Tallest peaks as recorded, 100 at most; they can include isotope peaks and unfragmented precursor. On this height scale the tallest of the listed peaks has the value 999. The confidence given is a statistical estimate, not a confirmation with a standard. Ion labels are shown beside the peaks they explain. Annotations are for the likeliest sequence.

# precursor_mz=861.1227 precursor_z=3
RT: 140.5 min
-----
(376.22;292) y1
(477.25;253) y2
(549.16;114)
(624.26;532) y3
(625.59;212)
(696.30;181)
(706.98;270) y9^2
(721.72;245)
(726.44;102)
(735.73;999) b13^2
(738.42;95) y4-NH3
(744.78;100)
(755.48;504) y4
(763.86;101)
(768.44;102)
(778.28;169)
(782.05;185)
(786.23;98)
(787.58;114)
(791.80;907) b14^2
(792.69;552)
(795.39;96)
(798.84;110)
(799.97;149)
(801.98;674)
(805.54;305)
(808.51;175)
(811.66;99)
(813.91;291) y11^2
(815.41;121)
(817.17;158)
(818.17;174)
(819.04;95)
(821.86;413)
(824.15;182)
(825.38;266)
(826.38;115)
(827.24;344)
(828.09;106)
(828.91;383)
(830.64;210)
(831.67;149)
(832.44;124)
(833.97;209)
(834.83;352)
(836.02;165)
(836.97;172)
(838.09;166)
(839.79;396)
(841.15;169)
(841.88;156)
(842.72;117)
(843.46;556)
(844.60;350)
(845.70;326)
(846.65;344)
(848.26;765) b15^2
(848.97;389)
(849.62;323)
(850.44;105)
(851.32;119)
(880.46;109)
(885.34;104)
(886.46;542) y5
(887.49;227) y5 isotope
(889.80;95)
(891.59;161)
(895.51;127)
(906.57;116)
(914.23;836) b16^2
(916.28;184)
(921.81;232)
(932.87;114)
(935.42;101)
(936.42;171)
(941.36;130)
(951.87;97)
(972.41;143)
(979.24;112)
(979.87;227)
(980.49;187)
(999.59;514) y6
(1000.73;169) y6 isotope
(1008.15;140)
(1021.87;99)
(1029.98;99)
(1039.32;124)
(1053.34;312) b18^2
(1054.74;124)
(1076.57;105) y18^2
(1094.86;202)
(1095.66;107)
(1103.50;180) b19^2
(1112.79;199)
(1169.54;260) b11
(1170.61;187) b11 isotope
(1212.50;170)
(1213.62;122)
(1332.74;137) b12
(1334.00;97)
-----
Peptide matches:
  [TMT6plex]-SLEGGGAGPVDYHLLMMFTK[TMT6plex] (99%)
Chemical formula: C111[13C]8H187N25[15N]2O32S2
Intensity explained: 36%
Bonds covered: 11 of 19
Source protein: Xyloside xylosyltransferase 1 (XXYLT1, Q8NBI6)
Residues: 88-107
Taxon: Homo sapiens
Measured neutral mass: 2580.346 Da
Order not fixed by the main ion series: S1-L2, E3-P9, V10-D11

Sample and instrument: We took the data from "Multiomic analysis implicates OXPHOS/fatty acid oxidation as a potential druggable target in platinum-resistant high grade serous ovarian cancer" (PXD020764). The sample was obtained from Homo sapiens. Experimental condition: material: cells; health: high grade serous ovarian cancer; extract: acetyl-lysine peptide enrichment (acetylome); multiplexed conditions: cell line pairs (platinum-sensitive and resistant), carboplatin 8 h, 24 h or vehicle, plus bridge channel. Digest: trypsin. Fragmentation by CID; spectra measured on Orbitrap Fusion. Fragment tolerance: 0.5 m/z.